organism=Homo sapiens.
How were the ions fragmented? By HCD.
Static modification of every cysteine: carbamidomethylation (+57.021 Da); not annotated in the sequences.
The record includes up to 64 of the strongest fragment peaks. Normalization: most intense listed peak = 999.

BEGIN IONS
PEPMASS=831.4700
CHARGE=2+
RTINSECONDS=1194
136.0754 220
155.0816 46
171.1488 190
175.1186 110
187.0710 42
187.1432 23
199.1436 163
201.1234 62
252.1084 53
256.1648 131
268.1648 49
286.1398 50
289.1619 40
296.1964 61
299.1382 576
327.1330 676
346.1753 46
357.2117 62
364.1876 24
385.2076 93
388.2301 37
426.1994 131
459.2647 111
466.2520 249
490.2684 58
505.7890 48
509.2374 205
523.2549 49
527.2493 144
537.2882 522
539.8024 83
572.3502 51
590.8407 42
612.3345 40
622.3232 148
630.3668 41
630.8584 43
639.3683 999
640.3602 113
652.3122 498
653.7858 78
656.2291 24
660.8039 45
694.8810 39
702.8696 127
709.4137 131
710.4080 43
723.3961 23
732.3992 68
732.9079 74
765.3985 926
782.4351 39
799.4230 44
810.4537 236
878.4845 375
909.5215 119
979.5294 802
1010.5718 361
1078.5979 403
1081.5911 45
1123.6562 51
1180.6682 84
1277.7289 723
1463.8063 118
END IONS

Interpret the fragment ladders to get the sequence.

A precursor at m/z 831.4700 with charge 2+ means a neutral mass of 1660.925 Da.

Stepping through the y ions from the C-terminus, beginning from water plus a proton (19.018):
y1 175.1186: +156.1008 = R
y2 289.1619: +114.0433 = N
y3 388.2301: +99.0682 = V
y4 459.2647: +71.0346 = A
y5 572.3502: +113.0855 = L/I
y6 709.4137: +137.0635 = H
y7 810.4537: +101.0400 = T
y8 909.5215: +99.0678 = V
y9 1010.5718: +101.0503 = T
y10 1123.6562: +113.0844 = L/I
y11 1180.6682: +57.0120 = G
y12 1277.7289: +97.0607 = P
Delta mass, final y ion to intact peptide (MH+): 384.20 = an unresolved gap

Beginning at a proton (1.007), read the b ions from the N-terminus:
b2 199.1436: +198.1363 = tentatively V + V
b3 256.1648: +57.0212 = G
b4 385.2076: +129.0428 = E

Putting the steps together: <gap 198.1363>GEPGLTVTHLAVNR. This is not a full sequence. Any L could be I.

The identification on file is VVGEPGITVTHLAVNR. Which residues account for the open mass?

198.1363 = VV (calculated 198.137)
Whole peptide: calculated 1660.926 Da, measured 1660.925.

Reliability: 99%
Assigned peaks: a2 at 171.1488 | y1 at 175.1186 | b2 at 199.1436 | b3 at 256.1648 | int PGI at 268.1648 | int VGE at 286.1398 | y2 at 289.1619 | a4 at 357.2117 | b4 at 385.2076 | y3 at 388.2301 | y4 at 459.2647 | y9++ at 505.7890 | y5 at 572.3502 | y11++ at 590.8407 | y12-H2O++ at 630.3668 | y12-NH3++ at 630.8584 | y12++ at 639.3683 | y13-H2O++ at 694.8810 | y6 at 709.4137 | y14-H2O++ at 723.3961 | y14++ at 732.3992 | y7 at 810.4537 | y8 at 909.5215 | y9 at 1010.5718 | y10 at 1123.6562 | y11 at 1180.6682 | y12 at 1277.7289